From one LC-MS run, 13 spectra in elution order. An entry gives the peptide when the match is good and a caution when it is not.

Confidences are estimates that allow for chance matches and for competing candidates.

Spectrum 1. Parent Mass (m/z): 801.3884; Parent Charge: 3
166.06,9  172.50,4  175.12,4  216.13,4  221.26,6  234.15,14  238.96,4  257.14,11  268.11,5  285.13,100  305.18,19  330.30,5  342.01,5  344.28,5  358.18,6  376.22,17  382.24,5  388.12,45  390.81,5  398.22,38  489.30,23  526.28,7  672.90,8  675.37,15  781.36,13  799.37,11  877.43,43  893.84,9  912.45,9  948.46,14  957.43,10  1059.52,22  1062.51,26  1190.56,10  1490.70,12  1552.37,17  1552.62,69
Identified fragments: {"234.15": "y2+ +SK", "305.18": "y3+ +A", "376.22": "y4+ +A", "489.30": "y5+ +I", "675.37": "y7+ +AD", "877.43": "y9+ +SD", "948.46": "y10+ +A", "1062.51": "y11+ +N", "1190.56": "y12+ +Q", "1490.70": "y15+ +DGK", "1059.52": "y21++", "285.13": "b2+ +FH", "398.22": "b3+ +L", "526.28": "b4+ +Q", "799.37": "b7+ +DSA", "912.45": "b8+ +L", "957.43": "b18++", "216.13": "y2-H2O+", "781.36": "b7-H2O+", "257.14": "a2+"}
Best hit: FHLQDSALDGKQNASDADIAASK
How sure: 0.99
Mods: none | Precursor error: -3.2 ppm | Intensity explained: 67% | Observed mass: 2401.143 Da | Residues whose order the peaks leave open: F1-H2, D5-A7, D9-K11, S15-D16, A17-D18, S22-K23

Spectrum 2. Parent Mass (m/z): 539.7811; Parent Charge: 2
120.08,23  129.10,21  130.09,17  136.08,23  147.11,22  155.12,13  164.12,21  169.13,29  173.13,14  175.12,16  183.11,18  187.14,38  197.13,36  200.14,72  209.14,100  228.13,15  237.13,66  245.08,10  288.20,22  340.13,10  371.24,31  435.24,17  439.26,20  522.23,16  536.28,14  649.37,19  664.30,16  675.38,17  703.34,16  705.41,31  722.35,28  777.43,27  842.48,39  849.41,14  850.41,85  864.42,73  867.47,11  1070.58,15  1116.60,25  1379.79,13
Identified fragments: {"175.12": "y1+ +R", "288.20": "y2+ +L", "664.30": "y5+ +C[+57.0215]TD", "864.42": "y7+ +SL", "197.13": "b2-H2O+", "187.14": "a2+"}
Best hit: TLSLC[+57.0215]TDLR
How sure: 0.70
Observed mass: 1077.548 Da
Looks chimeric with: HVPVIEVHGTTVTVK, charge 3, m/z 539.31; its peaks: y1+ 147.11, b2+ 237.13, b6+ 675.38, y7+ 705.41, y8+ 842.48, y10+ 1070.58, y13+ 1379.79

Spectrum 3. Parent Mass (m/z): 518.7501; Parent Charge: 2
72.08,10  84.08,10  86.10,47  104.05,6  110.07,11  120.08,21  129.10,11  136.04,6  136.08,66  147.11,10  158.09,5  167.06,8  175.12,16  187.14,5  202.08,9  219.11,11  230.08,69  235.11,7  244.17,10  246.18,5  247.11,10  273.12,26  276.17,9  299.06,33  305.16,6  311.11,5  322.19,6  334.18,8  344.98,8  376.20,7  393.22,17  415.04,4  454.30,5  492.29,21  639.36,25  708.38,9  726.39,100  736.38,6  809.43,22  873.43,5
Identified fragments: {"175.12": "y1+ +R", "322.19": "y2+ +F", "393.22": "y3+ +A", "492.29": "y4+ +V", "639.36": "y5+ +F", "726.39": "y6+ +S", "873.43": "y7+ +M[+15.9949]", "311.11": "b2+ +YM[+15.9949]", "158.09": "y1-NH3+", "305.16": "y2-NH3+", "376.20": "y3-NH3+", "708.38": "y6-H2O+", "809.43": "y7-CH4SO+", "247.11": "b2-CH4SO+", "219.11": "int. AF", "235.11": "int. SF", "334.18": "int. SFV", "72.08": "imm. V", "104.05": "imm. M", "120.08": "imm. F", "136.08": "imm. Y"}
Best hit: YM[+15.9949]SFVAFR
How sure: 0.99
Mods: oxidation on M2 | Precursor error: +0.8 ppm | Intensity explained: 57% | Observed mass: 1035.486 Da | Residues whose order the peaks leave open: none

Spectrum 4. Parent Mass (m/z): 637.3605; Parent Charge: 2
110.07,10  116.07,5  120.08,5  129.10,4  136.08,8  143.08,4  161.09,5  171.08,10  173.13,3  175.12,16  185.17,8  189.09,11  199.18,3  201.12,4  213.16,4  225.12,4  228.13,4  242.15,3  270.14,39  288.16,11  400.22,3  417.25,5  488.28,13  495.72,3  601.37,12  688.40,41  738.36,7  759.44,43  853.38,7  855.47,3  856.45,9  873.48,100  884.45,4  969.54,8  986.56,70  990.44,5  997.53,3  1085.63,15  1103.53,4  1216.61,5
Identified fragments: {"175.12": "y1+ +R", "417.25": "y3+ +LE", "488.28": "y4+ +A", "601.37": "y5+ +L", "688.40": "y6+ +S", "759.44": "y7+ +A", "873.48": "y8+ +N", "986.56": "y9+ +L", "1085.63": "y10+ +V", "189.09": "b2+ +ST", "288.16": "b3+ +V", "400.22": "y3-NH3+", "855.47": "y8-H2O+", "856.45": "y8-NH3+", "969.54": "y9-NH3+", "171.08": "b2-H2O+", "270.14": "b3-H2O+", "161.09": "a2+", "173.13": "int. TV-CO", "185.17": "int. VL-CO", "201.12": "int. TV", "213.16": "int. VL", "228.13": "int. LN"}
Best hit: STVLNASLALER
How sure: 0.99
Mods: none | Precursor error: +2.1 ppm | Intensity explained: 84% | Observed mass: 1272.706 Da | Residues whose order the peaks leave open: S1-T2, L10-E11
Looks chimeric with: ATGESHILLHDTWFER, charge 3, m/z 637.98; its peaks: y5+ 738.36, y6+ 853.38, y7+ 990.44, y8+ 1103.53, y9+ 1216.61

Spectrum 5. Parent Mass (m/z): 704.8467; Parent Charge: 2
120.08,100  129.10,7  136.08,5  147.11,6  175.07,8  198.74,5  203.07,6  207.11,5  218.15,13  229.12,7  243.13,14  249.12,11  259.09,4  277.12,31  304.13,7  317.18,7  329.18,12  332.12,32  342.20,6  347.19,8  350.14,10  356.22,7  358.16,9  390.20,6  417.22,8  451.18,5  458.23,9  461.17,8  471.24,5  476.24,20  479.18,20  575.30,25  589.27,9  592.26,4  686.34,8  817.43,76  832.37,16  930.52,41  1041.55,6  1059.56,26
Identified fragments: no assignments
Best hit: no peptide assigned
Observed mass: 1407.679 Da

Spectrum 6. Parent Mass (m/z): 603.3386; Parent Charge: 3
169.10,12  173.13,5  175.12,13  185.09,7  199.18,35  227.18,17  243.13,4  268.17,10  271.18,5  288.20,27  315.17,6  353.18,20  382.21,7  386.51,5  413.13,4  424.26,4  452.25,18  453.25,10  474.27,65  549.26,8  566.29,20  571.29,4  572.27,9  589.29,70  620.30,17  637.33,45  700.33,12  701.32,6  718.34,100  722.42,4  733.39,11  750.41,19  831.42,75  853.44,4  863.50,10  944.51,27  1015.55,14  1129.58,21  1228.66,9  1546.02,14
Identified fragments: no assignments
Best hit: not identified
Observed mass: 1806.994 Da

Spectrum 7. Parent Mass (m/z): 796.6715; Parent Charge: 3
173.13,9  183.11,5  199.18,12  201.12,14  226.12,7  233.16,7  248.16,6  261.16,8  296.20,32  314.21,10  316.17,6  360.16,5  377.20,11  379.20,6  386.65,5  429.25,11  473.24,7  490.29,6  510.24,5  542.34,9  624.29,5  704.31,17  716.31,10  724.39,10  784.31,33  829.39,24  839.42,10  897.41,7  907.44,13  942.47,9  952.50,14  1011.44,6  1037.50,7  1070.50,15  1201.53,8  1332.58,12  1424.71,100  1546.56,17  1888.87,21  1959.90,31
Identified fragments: {"248.16": "y2+ +TK", "379.20": "y3+ +M", "829.39": "y7+"}
Best hit: ALEM[+15.9949]GC[+57.0215]DIENHSWTHPDMTK
How sure: 0.50
Observed mass: 2386.993 Da
Looks chimeric with: LSLIASDFDPSC[+57.0215]KLDSFLTEK, charge 3, m/z 796.07; its peaks: b2+ 201.12, b3+ 314.21, y3+ 377.20, y4+ 490.29, y6+ 724.39, y7+ 839.42, y8+ 952.50, y12+ 1424.71, y16+ 1888.87, y17+ 1959.90

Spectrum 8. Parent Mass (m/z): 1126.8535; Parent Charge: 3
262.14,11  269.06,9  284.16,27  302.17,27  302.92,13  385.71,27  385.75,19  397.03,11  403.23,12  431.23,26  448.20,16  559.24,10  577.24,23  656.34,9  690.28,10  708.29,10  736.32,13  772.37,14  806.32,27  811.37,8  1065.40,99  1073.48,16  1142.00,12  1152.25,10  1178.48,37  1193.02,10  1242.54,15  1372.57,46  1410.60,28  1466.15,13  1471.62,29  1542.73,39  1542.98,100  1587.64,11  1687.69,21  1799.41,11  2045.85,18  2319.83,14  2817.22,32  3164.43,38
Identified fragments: {"262.14": "y2+ +DK", "448.20": "y4+ +GE", "577.24": "y5+ +E", "806.32": "y7+ +ND", "1065.40": "y10+ +SGD", "1178.48": "y11+ +L", "1372.57": "y13+ +GH", "1471.62": "y14+ +V", "736.32": "y14++", "1687.69": "y16+ +TD", "2045.85": "y19+ +MNI", "2817.22": "y26+", "3164.43": "y29+ +SFL", "302.17": "b3+ +TLS", "559.24": "y5-H2O+", "284.16": "b3-H2O+", "431.23": "b4-H2O+"}
Best hit: TLSFLGYDVTHVMNITDVGHLSGDNDEGEDK
How sure: 0.90
Mods: none | Precursor error: +0.9 ppm | Intensity explained: 54% | Observed mass: 3377.539 Da | Residues whose order the peaks leave open: T1-L2, F4-L5, G6-V12, M13-I15, T16-D17, G19-H20, S22-D24, N25-D26, G28-E29, D30-K31

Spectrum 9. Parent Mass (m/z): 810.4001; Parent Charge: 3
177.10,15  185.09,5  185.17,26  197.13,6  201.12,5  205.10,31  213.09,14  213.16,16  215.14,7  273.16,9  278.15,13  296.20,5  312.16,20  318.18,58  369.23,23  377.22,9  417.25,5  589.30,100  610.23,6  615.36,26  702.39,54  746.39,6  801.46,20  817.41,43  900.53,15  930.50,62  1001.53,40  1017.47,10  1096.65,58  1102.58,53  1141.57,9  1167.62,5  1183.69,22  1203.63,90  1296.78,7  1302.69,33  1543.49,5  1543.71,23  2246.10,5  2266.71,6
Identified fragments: no assignments
Best hit: no peptide assigned
Observed mass: 2428.178 Da
Part of the spectrum fits: GFIVTTALDLPDVMK, charge 2, m/z 810.44; its peaks: b2+ 205.10, y2+ 278.15, b3+ 318.18, y3+ 377.22, b4+ 417.25, y5+ 589.30, y6+ 702.39, y7+ 817.41, y8+ 930.50, y9+ 1001.53, y10+ 1102.58, y11+ 1203.63, y12+ 1302.69

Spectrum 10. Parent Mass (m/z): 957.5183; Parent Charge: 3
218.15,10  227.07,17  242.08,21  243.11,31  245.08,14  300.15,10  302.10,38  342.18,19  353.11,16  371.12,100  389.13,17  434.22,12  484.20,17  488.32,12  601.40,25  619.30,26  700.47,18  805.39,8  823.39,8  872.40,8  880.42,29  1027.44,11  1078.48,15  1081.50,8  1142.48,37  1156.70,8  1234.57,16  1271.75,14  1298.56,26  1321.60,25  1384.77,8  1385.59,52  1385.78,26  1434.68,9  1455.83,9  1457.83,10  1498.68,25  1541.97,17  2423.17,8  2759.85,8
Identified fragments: no assignments
Best hit: no peptide assigned
Observed mass: 2869.533 Da
Part of the spectrum fits: NQVLAQSGTAMLAQANNNTQLVLSLLR, charge 3, m/z 956.85; its peaks: b2+ 243.11, b3+ 342.18, y4+ 488.32, y5+ 601.40, y6+ 700.47, y10+ 1156.70, y13+ 1455.83

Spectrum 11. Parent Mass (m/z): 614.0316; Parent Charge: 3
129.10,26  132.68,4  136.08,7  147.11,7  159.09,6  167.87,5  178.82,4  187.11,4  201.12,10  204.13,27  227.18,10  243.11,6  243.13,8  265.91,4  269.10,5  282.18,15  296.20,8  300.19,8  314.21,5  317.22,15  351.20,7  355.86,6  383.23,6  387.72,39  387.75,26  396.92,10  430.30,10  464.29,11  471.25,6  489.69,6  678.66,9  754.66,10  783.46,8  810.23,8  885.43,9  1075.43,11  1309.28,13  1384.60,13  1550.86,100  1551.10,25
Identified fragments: {"147.11": "y1+ +K", "204.13": "y2+ +G", "317.22": "y3+ +L", "430.30": "y4+ +L", "187.11": "b2+ +VS", "300.19": "b3+ +L", "129.10": "y1-H2O+", "783.46": "y7-NH3+", "282.18": "b3-H2O+"}
Best hit: VSLLSLIEANQELLLGK
How sure: 0.90
Mods: none | Precursor error: +0.7 ppm | Intensity explained: 23% | Observed mass: 1839.073 Da | Residues whose order the peaks leave open: V1-S2, L4-L13

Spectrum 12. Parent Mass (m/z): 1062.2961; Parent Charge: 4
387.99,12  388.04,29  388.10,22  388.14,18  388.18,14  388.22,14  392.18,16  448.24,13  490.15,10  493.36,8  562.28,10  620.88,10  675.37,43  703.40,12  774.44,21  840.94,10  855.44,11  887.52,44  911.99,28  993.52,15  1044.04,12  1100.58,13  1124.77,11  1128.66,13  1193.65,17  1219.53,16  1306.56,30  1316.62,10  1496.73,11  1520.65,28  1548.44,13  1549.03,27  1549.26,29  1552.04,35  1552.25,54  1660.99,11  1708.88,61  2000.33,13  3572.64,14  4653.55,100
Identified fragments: {"448.24": "y4+", "562.28": "y5+ +N", "675.37": "y6+ +L", "774.44": "y7+ +V", "887.52": "y8+ +L", "1128.66": "y10+ +LQ", "1708.88": "b15+"}
Best hit: KEDLPIRPTDTIAEELYTLTENNTNDMLQLVLNSDVK
How sure: 0.60
Observed mass: 4245.155 Da

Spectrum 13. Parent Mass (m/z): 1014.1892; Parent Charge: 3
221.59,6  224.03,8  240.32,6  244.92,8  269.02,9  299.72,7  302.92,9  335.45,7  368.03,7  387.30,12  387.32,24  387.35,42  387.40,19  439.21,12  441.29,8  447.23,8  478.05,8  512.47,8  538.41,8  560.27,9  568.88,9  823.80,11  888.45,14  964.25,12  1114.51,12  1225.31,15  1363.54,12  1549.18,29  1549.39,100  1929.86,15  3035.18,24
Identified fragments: no assignments
Best hit: unidentified
Observed mass: 3039.546 Da

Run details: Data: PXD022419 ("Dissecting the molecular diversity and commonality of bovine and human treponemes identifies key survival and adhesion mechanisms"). Sample conditions: organism: Treponema phagedenis; material: cell pellet. Enzymatic digestion was performed using trypsin. Data acquired on Q Exactive.